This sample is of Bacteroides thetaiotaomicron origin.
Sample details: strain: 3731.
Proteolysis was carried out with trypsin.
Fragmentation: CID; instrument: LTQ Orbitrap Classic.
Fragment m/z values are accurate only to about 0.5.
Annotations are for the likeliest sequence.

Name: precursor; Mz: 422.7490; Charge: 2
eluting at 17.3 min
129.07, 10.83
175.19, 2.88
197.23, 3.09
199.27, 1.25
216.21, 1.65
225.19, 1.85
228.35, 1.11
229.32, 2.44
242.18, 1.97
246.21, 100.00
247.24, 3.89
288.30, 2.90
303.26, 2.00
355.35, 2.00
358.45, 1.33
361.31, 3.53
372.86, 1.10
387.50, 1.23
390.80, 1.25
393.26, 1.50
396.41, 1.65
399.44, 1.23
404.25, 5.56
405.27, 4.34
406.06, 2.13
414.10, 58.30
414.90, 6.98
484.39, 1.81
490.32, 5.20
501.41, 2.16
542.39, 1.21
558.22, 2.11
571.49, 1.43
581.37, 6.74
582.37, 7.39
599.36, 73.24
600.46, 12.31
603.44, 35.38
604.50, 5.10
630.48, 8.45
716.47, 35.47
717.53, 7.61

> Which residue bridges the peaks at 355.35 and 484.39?
Gap: 129.04 | Match: glutamate (E) | Residue mass: 129.04

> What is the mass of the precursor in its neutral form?
From (m/z − 1.00728) × 2 we get 843.483 Da.

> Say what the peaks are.
y1 175.19
y2 246.21
y3 361.31
y4 490.32
y5 603.44
y6 716.47
b3 355.35
b4 484.39
b5 599.36
b5-H2O 581.37
b5-NH3 582.37
prec-H2O^2 414.10
b5 13C 600.46
y5 13C 604.50
y6 13C 717.53

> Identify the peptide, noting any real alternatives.
1. KIIEDAR, confident, 99%

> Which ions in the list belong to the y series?
y1, y2, y3, y4, y5 and y6.

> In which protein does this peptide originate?
V-type ATP synthase subunit E (K0H07_15640, A0AAW4ZD09), residues 37 to 43 (shared; other genes: 2).

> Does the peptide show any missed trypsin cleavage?
It contains 1, located after K1.

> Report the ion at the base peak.
The annotation at m/z 246.21 is y2, which stands for the last 2 residues (AR), charge 1+.